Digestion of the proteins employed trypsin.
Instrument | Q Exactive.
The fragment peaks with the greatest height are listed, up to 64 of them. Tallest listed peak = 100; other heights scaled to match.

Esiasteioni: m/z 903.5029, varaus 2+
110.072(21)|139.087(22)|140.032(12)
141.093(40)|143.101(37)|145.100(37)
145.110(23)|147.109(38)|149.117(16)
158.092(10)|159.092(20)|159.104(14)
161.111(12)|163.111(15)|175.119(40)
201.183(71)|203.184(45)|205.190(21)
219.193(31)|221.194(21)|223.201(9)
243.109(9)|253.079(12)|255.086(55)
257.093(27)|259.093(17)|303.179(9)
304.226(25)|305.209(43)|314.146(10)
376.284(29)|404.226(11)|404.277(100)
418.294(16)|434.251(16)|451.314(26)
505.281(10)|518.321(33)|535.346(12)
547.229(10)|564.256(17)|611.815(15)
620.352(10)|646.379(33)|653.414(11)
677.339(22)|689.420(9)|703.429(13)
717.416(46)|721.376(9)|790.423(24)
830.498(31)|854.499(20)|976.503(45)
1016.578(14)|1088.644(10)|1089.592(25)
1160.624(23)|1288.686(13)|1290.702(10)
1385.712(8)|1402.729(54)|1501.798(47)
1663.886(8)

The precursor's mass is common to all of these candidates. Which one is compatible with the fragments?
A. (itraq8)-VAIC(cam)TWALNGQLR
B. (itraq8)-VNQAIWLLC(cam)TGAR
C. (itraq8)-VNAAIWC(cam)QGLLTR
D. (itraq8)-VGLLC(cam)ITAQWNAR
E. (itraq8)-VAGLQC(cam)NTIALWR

(B)
Ion matches (b and y): 3 for A, 17 for B, 5 for C, 3 for D and 3 for E.

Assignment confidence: 99%
Peaks accounted for: y1 (175.12), y3 (303.18), y4 (404.23), y5 (564.26), y6 (677.34), y7 (790.42), y8 (976.50), y9 (1089.59), y10 (1160.62), y11 (1288.69), y12 (1402.73), b1 (404.28), b2 (518.32), b3 (646.38), b4 (717.42), b5 (830.50), b6 (1016.58), y1-17 (158.09), y5-17 (547.23), y12-17 (1385.71), a1 (376.28), a4 (689.42), int(NQ) (243.11), int(NQA) (314.15), immonium W (159.09)